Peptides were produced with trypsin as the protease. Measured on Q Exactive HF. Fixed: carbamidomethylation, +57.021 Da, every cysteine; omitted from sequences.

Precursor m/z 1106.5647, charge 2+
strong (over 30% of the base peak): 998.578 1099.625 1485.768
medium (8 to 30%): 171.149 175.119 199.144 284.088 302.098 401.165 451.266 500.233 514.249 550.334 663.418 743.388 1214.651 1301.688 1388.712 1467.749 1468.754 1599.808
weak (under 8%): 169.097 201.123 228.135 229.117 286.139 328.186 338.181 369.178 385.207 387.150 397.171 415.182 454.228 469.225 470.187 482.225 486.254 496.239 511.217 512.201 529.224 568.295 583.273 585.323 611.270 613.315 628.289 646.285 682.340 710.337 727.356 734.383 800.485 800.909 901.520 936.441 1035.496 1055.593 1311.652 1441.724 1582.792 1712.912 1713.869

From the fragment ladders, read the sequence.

The precursor's neutral mass is 2211.115 Da, given m/z 1106.5647 and charge 2+.

y series (read from the C-terminus; start 19.018, water plus a proton):
y1 175.119: +156.101 = R
y2 338.181: +163.062 = Y
y3 451.266: +113.085 = L/I
y4 550.334: +99.068 = V
y5 663.418: +113.084 = L/I
y6 800.485: +137.067 = H
y7 901.520: +101.035 = T
y8 998.578: +97.058 = P
y9 1099.625: +101.047 = T
y10 1214.651: +115.026 = D
y11 1301.688: +87.037 = S
y12 1388.712: +87.024 = S
y13 1485.768: +97.056 = P
y14 1599.808: +114.040 = N
Last y ion to MH+: 612.31 = an open gap

For the b series, read from the N-terminus and start from a proton (1.007):
b2 199.144: +198.137 = maybe V + V
b3 328.186: +129.042 = E
b4 385.207: +57.021 = G
b5 500.233: +115.026 = D
b6 613.315: +113.082 = L/I
b7 727.356: +114.041 = N

These steps get as far as [198.137]EGDLNPSSDTPTHLVLYR, leaving the gaps open. L is written for L/I.

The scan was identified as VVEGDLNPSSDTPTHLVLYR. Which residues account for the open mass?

Gap 198.137 -> VV (198.137)
The peptide's calculated mass is 2211.117 Da.

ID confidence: secure, 99%
Identified fragments: 171.15 -> a2 | 175.12 -> y1 | 199.14 -> b2 | 201.12 -> int(VE-CO) | 228.14 -> int(LN) | 229.12 -> int(VE) | 284.09 -> int(EGD-H2O) | 286.14 -> int(VEG) | 302.10 -> int(EGD) | 328.19 -> b3 | 338.18 -> y2 | 385.21 -> b4 | 387.15 -> int(PSSD) | 401.17 -> int(VEGD) | 415.18 -> int(EGDL) | 451.27 -> y3 | 482.23 -> b5-H2O | 500.23 -> b5 | 550.33 -> y4 | 585.32 -> a6 | 613.32 -> b6 | 663.42 -> y5 | 710.34 -> b7-NH3 | 727.36 -> b7 | 734.38 -> y13-H2O 2+ | 743.39 -> y13 2+ | 800.49 -> y6 | 901.52 -> y7 | 998.58 -> y8 | 1099.63 -> y9 | 1214.65 -> y10 | 1301.69 -> y11 | 1388.71 -> y12 | 1467.75 -> y13-H2O | 1468.75 -> y13-NH3 | 1485.77 -> y13 | 1582.79 -> y14-NH3 | 1599.81 -> y14